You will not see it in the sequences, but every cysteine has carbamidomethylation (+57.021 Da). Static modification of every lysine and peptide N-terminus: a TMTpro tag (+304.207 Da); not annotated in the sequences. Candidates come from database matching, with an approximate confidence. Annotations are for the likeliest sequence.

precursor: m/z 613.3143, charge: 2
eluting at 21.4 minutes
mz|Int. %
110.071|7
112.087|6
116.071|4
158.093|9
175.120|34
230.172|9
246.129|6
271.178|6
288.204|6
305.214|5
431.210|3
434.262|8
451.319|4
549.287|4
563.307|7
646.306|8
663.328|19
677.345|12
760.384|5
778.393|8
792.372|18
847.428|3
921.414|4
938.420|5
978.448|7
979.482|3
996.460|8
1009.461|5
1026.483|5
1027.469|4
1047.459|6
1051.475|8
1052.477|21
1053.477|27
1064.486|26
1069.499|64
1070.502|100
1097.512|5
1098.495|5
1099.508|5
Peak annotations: 175.120 y1 +R, 288.204 y2 +L, 549.287 y4 +TC, 663.328 y5 +N, 792.372 y6 +E, 434.262 b1 +E, 563.307 b2 +E, 677.345 b3 +N, 778.393 b4 +T, 938.420 b5 +C, 158.093 y1-NH3, 271.178 y2-NH3, 431.210 y3-NH3, 646.306 y5-NH3, 760.384 b4-H2O, 112.087 imm. R-NH3, 305.214 tag ion
Leading candidate: EENTCLR (99%)
Mods: only the fixed ones
Calculated monoisotopic mass: 1224.6093 Da
Mass error: +3.8 ppm
Explained intensity: 32%
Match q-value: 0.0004
Protein: Sortilin-related receptor (Sorl1, O88307)
Species: Mus musculus
Stretches of unproven order: none

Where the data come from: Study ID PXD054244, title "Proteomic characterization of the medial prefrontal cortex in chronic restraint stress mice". Sample source (organism): Mus musculus. Chronic restraint stress was used to model depression in mice, and proteins of the medial prefrontal cortex were compared between stressed and control mice by TMT-labelled quantitative proteomics. Differential proteins were analysed for functional enrichment, pointing to synaptic function, autophagy and Wnt2b/beta-catenin signalling. Conditions of this sample: material: medial prefrontal cortex. The proteins were cleaved with trypsin. Run on Orbitrap Fusion Lumos.